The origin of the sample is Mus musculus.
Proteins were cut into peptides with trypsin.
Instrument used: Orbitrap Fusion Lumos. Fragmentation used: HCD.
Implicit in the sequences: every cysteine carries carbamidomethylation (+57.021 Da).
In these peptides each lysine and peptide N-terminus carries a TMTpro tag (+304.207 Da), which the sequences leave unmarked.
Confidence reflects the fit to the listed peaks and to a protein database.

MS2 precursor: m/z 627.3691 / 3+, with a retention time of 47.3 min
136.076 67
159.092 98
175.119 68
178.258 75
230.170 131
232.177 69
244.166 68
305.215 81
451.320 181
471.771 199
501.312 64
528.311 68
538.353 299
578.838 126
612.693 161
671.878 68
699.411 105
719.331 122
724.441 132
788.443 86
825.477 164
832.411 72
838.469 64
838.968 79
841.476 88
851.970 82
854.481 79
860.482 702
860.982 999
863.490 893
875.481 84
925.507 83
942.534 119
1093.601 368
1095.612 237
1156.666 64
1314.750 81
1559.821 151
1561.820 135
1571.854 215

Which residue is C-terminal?
K, lysine.

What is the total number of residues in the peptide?
The peptide is 11 residues long.

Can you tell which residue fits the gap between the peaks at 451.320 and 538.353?
The distance between the peaks is 87.033, which fits the residue mass of serine (S), 87.032.

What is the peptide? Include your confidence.
GRPTPEITWSK (99%)

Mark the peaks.
y1 at 451.320 | y2 at 538.353 | y4 at 825.477 | b6 at 942.534 | b6^2 at 471.771 | b7^2 at 528.311 | b8 at 1156.666 | b8^2 at 578.838 | b9^2 at 671.878 | b2-NH3 at 501.312 | b4-NH3 at 699.411 | b6-NH3 at 925.507 | W immonium at 159.092 | cleaved tag at 305.215

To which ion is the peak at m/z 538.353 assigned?
At m/z 538.353: y2, corresponding to the last 2 residues (SK), charge 1+.

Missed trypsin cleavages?
It has none.

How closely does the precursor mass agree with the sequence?
The computed m/z is 627.3677; the error is therefore +2.2 ppm.